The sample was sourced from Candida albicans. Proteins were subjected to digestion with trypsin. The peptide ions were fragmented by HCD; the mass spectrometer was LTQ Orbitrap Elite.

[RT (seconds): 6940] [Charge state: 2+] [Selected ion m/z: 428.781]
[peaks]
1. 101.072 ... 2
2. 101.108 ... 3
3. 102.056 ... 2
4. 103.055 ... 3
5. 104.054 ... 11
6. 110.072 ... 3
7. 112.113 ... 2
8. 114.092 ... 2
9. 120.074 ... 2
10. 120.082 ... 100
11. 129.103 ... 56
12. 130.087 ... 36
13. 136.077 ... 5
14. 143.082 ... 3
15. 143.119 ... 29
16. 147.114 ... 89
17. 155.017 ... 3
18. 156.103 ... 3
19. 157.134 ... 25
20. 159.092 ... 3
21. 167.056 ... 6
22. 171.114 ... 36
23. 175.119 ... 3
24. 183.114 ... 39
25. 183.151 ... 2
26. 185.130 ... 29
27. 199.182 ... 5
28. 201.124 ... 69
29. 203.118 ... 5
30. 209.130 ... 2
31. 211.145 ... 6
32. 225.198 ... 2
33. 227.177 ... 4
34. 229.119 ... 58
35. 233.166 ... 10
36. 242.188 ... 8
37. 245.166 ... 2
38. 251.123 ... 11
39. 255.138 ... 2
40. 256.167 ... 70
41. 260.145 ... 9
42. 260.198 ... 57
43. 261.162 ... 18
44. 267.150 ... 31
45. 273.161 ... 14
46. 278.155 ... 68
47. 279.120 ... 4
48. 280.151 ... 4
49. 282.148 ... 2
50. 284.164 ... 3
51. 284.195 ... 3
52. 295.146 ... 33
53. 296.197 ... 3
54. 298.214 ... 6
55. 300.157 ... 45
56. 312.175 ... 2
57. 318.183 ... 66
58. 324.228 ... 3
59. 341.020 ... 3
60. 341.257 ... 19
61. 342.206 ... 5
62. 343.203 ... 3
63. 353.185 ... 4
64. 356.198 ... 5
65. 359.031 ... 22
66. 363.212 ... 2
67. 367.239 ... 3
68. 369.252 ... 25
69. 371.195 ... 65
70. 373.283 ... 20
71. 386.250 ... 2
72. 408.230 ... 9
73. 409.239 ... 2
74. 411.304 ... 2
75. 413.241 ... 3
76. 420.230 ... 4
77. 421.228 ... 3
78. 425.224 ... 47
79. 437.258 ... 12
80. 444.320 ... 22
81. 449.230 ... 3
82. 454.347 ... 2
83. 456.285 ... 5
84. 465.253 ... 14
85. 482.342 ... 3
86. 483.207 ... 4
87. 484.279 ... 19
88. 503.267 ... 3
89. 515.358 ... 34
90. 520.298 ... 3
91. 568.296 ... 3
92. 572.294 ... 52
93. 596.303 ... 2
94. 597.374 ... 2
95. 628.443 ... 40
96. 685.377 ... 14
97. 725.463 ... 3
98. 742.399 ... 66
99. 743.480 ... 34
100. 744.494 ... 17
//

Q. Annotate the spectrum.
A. 147.114 [y1] | 260.198 [y2] | 373.283 [y3] | 444.320 [y4] | 515.358 [y5] | 628.443 [y6] | 229.119 [b2] | 342.206 [b3] | 413.241 [b4] | 484.279 [b5] | 129.103 [y1-H2O] | 130.087 [y1-NH3] | 242.188 [y2-H2O] | 725.463 [y7-H2O] | 201.124 [a2] | 456.285 [a5] | 256.167 [int LAA] | 298.214 [int AIL] | 300.157 [int DLA] | 369.252 [int LAAI] | 371.195 [int DLAA] | 101.108 [imm K]

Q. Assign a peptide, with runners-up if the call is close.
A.
- LDLAAILK - 0.99
Probable co-eluting peptide: LGIFFMK (2+, m/z 428.25): 171.114 [b2] | 278.155 [y2] | 425.224 [y3] | 572.294 [y4] | 685.377 [y5] | 742.399 [y6]